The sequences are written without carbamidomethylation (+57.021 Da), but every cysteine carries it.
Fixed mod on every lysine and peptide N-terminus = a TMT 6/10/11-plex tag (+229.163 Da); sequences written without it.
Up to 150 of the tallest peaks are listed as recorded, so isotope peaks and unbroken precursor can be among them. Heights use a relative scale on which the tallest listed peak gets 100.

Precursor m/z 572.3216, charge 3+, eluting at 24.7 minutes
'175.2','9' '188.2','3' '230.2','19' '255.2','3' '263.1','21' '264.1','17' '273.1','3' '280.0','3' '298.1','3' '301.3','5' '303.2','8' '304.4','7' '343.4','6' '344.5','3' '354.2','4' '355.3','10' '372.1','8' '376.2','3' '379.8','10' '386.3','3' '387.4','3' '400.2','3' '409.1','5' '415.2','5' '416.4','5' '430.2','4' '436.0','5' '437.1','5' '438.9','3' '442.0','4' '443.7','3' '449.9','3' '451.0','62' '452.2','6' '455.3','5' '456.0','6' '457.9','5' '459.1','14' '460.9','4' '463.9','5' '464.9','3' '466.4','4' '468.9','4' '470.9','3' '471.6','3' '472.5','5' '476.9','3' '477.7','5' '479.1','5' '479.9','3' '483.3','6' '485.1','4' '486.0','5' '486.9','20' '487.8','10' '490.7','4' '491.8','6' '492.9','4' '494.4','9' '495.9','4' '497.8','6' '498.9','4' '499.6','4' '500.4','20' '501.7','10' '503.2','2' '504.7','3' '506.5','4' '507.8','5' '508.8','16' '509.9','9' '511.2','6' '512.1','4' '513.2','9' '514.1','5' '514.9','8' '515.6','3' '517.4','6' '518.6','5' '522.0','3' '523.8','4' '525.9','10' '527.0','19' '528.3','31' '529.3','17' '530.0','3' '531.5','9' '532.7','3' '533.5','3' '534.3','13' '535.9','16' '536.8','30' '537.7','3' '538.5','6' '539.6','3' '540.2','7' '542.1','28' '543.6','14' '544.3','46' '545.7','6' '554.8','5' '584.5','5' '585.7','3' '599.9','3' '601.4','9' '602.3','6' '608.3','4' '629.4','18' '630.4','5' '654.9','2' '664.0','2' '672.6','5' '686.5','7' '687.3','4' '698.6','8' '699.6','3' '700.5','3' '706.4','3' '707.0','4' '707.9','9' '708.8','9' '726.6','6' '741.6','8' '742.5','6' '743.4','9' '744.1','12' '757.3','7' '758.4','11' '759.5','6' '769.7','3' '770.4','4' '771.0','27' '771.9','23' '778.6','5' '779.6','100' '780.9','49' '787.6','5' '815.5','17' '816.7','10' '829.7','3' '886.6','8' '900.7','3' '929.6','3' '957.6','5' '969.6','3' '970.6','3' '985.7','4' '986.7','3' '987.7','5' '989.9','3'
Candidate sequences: {"AAQEGEAAPKER": "99%"}
Modified residues: only the fixed ones
Theoretical neutral mass: 1713.9415 Da
Precursor error: +0.8 ppm
Cleavages seen: 7 of 11
Measured neutral mass: 1713.943 Da
Annotated peaks:
175.2,y1
301.3,b1
379.8,y4++
451.0,y6++
500.4,b3
544.3,y8++
601.4,a4
629.4,b4
630.4,b4 isotope
686.5,b5
687.3,b5 isotope
707.9,y11++
741.6,y4-NH3
758.4,y4
759.5,y4 isotope
771.0,b11++
815.5,b6
816.7,b6 isotope
957.6,b8

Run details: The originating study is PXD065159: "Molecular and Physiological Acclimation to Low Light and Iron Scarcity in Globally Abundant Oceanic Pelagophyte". Origin (species): Pelagomonas calceolata. The protease here was trypsin. Mass spectrometer: LTQ Orbitrap Velos. Fragmentation method: CID. The fragment scans are low resolution (about ±0.5 m/z).